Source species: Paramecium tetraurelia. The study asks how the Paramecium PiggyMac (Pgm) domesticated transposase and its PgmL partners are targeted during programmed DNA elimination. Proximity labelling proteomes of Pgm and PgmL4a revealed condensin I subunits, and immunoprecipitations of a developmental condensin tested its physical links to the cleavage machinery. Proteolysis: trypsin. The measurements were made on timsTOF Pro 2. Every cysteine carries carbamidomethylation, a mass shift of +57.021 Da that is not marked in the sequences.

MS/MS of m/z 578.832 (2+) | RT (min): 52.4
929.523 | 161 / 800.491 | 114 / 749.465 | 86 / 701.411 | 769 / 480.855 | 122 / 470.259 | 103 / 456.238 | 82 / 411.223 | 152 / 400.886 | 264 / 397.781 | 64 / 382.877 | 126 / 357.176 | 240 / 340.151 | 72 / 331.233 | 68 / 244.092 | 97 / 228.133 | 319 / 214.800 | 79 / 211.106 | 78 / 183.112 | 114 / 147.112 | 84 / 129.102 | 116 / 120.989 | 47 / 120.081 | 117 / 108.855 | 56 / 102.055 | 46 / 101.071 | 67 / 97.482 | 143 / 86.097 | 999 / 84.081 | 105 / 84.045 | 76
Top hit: LNEVLQELAK (0.99)
Elemental formula: C51H89N13O17
Monoisotopic mass: 1155.6499 Da
Share of listed intensity explained: 72%
Bond coverage: 5 of 9
Species: Paramecium tetraurelia
Observed mass: 1155.649 Da
Peak identities:
929.523 | 161 "y8" / 800.491 | 114 "y7" / 749.465 | 86 "unknown" / 701.411 | 769 "y6" / 480.855 | 122 "unknown" / 470.259 | 103 "int(EVLQ)" / 456.238 | 82 "b4" / 411.223 | 152 "unknown" / 400.886 | 264 "unknown" / 397.781 | 64 "unknown" / 382.877 | 126 "unknown" / 357.176 | 240 "b3" / 340.151 | 72 "b3-NH3" / 331.233 | 68 "y3" / 244.092 | 97 "int(NE)" / 228.133 | 319 "b2" / 214.800 | 79 "unknown" / 211.106 | 78 "b2-NH3" / 183.112 | 114 "unknown" / 147.112 | 84 "y1" / 129.102 | 116 "y1-H2O" / 120.989 | 47 "unknown" / 120.081 | 117 "unknown" / 108.855 | 56 "unknown" / 102.055 | 46 "E immonium" / 101.071 | 67 "Q immonium" / 97.482 | 143 "unknown" / 86.097 | 999 "L/I immonium" / 84.081 | 105 "K-NH3 immonium" / 84.045 | 76 "E-H2O immonium"